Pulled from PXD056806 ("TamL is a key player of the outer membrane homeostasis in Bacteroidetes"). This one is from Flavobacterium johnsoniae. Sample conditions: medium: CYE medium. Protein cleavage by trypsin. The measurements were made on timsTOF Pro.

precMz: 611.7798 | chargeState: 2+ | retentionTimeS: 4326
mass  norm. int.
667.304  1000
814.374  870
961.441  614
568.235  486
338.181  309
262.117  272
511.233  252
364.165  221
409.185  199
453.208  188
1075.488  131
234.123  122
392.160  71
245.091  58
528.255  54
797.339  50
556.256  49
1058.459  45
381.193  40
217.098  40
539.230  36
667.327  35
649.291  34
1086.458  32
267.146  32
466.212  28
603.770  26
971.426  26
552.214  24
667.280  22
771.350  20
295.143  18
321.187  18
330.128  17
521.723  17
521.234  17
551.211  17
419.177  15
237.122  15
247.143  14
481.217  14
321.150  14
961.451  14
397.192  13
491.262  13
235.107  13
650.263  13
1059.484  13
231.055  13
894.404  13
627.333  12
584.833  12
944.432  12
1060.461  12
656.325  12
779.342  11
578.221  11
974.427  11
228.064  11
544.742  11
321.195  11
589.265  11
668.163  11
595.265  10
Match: FNFFVDDYR
Reliability: 0.99
Modifications: none | Monoisotopic mass: 1221.5455 Da
Marked peaks: 234.12 is a2, 245.09 is b2-NH3, 247.14 is int. FV, 262.12 is b2, 295.14 is int. FF, 321.15 is y2-NH3, 330.13 is int. VDD, 338.18 is y2, 381.19 is a3, 392.16 is b3-NH3, 409.19 is b3, 453.21 is y3, 481.22 is y7++, 539.23 is b4-NH3, 551.21 is y4-NH3, 556.26 is b4, 568.24 is y4, 649.29 is y5-H2O, 667.30 is y5, 797.34 is y6-NH3, 814.37 is y6, 961.44 is y7, 1058.46 is y8-NH3, 1075.49 is y8